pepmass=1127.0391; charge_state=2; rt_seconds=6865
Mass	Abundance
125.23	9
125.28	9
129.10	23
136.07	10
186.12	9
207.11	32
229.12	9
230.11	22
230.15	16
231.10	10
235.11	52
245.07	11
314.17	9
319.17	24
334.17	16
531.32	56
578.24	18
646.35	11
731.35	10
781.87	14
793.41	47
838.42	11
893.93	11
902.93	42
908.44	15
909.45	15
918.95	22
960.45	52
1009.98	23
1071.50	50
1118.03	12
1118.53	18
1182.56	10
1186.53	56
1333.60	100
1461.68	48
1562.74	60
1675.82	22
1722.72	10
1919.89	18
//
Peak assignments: 136.07 -> Y immonium; 207.11 -> a2; 229.12 -> internal DL; 230.15 -> internal TK; 235.11 -> b2; 245.07 -> internal N(+0.98)E; 319.17 -> y3; 334.17 -> b3; 531.32 -> y5; 578.24 -> b5; 646.35 -> y6; 731.35 -> y12^2; 781.87 -> y13^2; 793.41 -> y7; 893.93 -> y15-18^2; 902.93 -> y15^2; 908.44 -> y8; 960.45 -> y16^2; 1009.98 -> y17^2; 1071.50 -> y9; 1118.03 -> p-18^2; 1118.53 -> p-18^2+i; 1182.56 -> b10; 1186.53 -> y10; 1333.60 -> y11; 1461.68 -> y12; 1562.74 -> y13; 1675.82 -> y14; 1919.89 -> y16
Interpretation: SFVN(+0.98)EITKFDYDFDLVSGR, 0.99
Elemental formula: C103H149N23O34
Calculated monoisotopic mass: 2252.0637 Da
Intensity explained: 85%
Backbone bonds with an ion: 14 of 18
Neutral mass: 2252.064 Da
Order not shown by the fragments: S1-F2, L15-V16, S17-R19

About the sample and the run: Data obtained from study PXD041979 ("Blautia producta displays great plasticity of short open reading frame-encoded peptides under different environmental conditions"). Derived from Blautia producta ATCC 27340 = DSM 2950. Experimental condition: strain: DSM 2950; genome: CP039126; material: cells; time: exponential phase; medium: YCFA; extract: low-molecular-weight fraction, basic depletion (ACN/TEAB). Proteolytic enzyme: trypsin. Fragmentation: HCD.